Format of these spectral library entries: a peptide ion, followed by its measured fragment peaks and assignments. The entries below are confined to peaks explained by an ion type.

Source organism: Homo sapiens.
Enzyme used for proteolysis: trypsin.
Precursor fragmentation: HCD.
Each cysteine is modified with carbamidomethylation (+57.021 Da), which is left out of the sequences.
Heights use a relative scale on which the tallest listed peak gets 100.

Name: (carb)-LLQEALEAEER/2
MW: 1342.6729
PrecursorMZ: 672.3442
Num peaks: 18
129.1021 64 a1
157.0965 46 b1
158.0978 12 b1 iso1
175.1187 38 y1
242.1500 32 internal LQ
243.1336 42 internal LE
270.1809 24 b2
304.1604 34 y2
371.1942 23 internal LQE
504.2423 37 y4
528.7502 21 y9-H2O 2+
633.2848 51 y5
746.3679 51 y6
817.4045 82 y7
928.4381 28 y8-H2O
946.4459 100 y8
1057.4777 36 y9-NH3
1074.5073 62 y9
Assignment confidence: 0.99